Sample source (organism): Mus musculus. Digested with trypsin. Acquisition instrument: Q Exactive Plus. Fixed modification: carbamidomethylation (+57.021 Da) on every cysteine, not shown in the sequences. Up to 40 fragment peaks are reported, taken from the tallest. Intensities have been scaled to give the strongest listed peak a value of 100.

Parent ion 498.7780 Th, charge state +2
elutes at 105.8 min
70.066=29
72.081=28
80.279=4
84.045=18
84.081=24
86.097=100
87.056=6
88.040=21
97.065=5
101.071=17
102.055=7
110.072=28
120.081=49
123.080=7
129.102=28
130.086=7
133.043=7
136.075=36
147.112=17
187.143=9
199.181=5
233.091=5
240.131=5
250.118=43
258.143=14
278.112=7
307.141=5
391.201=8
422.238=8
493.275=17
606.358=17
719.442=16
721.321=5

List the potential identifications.
NYLLAFQK
Confidence: almost certain, 99%

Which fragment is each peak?
84.045 = immonium Q-NH3; 84.081 = immonium K-NH3; 86.097 = immonium L/I; 87.056 = a1; 101.071 = immonium Q; 120.081 = immonium F; 129.102 = y1-H2O; 130.086 = y1-NH3; 136.075 = immonium Y; 147.112 = y1; 250.118 = a2; 258.143 = y2-NH3; 278.112 = b2; 422.238 = y3; 493.275 = y4; 606.358 = y5; 719.442 = y6

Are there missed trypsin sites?
None present.

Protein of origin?
WD repeat and FYVE domain-containing protein 3 (Wdfy3, Q6VNB8), residues 2620 to 2627.